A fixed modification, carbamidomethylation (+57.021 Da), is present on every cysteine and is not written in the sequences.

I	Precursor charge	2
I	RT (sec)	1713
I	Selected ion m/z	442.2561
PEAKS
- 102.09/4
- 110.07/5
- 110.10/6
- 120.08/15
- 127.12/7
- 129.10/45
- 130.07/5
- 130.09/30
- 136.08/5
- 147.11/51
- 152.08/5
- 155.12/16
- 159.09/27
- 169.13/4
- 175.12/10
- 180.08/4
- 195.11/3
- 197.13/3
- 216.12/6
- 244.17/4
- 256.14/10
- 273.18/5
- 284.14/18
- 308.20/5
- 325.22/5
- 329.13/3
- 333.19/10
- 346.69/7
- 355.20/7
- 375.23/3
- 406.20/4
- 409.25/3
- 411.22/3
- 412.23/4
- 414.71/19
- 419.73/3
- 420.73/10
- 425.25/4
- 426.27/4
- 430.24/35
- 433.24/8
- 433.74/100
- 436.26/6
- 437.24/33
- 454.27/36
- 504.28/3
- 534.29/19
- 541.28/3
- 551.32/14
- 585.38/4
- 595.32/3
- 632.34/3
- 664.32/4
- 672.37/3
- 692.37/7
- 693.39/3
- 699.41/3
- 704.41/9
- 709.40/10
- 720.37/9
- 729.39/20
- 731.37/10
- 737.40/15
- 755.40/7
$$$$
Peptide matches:
#1 [Delta:H(2)C(2)]-KGLEPWK: good
Calculated mass: 882.4963 Da
Precursor mass error: +1.5 ppm
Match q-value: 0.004
Measured neutral mass: 882.498 Da
Order not fixed by the main ion series: none
Ions assigned: {"127.12": "a(1)", "129.10": "y(1)-18", "130.09": "y(1)-17", "147.11": "y(1)", "155.12": "b(1)", "159.09": "immonium W", "195.11": "b(2)-17", "256.14": "int. PW-28", "284.14": "int. PW", "308.20": "b(3)-17", "325.22": "b(3)", "333.19": "y(2)", "412.23": "y(3)-18", "426.27": "a(4)", "430.24": "y(3)", "433.74": "parent-17^2", "436.26": "b(4)-18", "437.24": "b(4)-17", "454.27": "b(4)", "534.29": "b(5)-17", "541.28": "y(4)-18", "551.32": "b(5)", "672.37": "y(5)", "709.40": "a(6)", "720.37": "b(6)-17", "729.39": "y(6)", "737.40": "b(6)"}

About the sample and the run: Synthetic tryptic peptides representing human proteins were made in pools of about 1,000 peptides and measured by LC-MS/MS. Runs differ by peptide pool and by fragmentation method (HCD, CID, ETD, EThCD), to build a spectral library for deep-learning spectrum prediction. The sample: run type: standard; material: synthetic tryptic peptide pool. The instrument was Orbitrap Fusion ETD, and the fragmentation method was HCD. Sample: chemically synthesised peptides.